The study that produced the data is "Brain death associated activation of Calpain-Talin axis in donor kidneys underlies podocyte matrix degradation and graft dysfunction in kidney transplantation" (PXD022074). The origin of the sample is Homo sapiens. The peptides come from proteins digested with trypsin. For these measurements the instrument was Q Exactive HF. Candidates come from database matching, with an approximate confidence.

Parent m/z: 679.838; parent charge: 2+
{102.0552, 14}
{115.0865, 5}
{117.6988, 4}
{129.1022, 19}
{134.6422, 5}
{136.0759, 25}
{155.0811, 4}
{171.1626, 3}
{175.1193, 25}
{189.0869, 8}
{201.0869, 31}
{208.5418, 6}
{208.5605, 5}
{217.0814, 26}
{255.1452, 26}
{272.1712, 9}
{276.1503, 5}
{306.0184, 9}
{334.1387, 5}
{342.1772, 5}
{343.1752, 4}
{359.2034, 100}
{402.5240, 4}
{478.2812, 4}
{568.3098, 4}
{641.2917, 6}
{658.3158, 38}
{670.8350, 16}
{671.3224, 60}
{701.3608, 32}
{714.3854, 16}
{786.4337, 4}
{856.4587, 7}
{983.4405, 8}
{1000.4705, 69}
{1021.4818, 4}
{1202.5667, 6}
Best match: RGESLDNLDSPR
ID confidence: 0.99
Elemental formula: C54H91N19O22
Intensity explained: 73%
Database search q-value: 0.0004
Protein's organism: Homo sapiens
Residues the ladder does not order: G2-E3, S4-D6, N7-D9
Marked peaks: y1+ = 175.12 | y2+ = 272.17 | y3+ = 359.20 | y6+ = 701.36 | y11+ = 1202.57 | b3+ = 343.18 | b6+ = 658.32 | b9+ = 1000.47 | y2-NH3+ = 255.15 | y3-NH3+ = 342.18 | b6-NH3+ = 641.29 | b9-NH3+ = 983.44 | precursor-H2O++ = 670.84 | precursor-NH3++ = 671.32 | ES-CO internal = 189.09 | ES internal = 217.08 | immonium E = 102.06